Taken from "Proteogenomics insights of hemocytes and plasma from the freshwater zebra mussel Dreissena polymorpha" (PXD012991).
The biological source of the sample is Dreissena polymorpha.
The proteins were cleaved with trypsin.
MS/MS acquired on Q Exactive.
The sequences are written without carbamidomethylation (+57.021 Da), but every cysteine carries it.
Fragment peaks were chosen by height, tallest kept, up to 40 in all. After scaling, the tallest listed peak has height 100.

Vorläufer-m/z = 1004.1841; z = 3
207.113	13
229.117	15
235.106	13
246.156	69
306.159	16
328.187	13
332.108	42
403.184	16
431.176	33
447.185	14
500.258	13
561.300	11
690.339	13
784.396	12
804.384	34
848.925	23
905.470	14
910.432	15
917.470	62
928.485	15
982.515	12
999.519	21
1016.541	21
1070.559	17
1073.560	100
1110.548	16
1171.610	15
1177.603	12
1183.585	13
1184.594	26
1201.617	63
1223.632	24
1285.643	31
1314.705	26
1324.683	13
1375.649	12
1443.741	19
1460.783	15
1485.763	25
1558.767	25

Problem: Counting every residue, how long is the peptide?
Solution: A total of 27 residues.

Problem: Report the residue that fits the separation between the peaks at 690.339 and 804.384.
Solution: Between the peaks lies a gap of 114.045, matching asparagine (N), for which the residue mass is 114.043.

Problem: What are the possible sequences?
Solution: TDDVVKDHSLLTKDEIQGVLNEVTDAR 0.99

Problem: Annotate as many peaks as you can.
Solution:
229.117	int(EV)
246.156	y2
332.108	b3
403.184	a4
431.176	b4
500.258	y9-NH3²⁺
561.300	y5
690.339	y6
784.396	b14²⁺
804.384	y7
848.925	b15²⁺
905.470	b16²⁺
910.432	b8
917.470	y8
999.519	y9-NH3
1016.541	y9
1073.560	y10
1110.548	b10
1184.594	y11-NH3
1201.617	y11
1223.632	b11
1314.705	y12
1324.683	b12
1443.741	y13
1558.767	y14

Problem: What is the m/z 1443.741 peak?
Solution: The signal at m/z 1443.741 is annotated y13: the last 13 residues (EIQGVLNEVTDAR), charge 1+.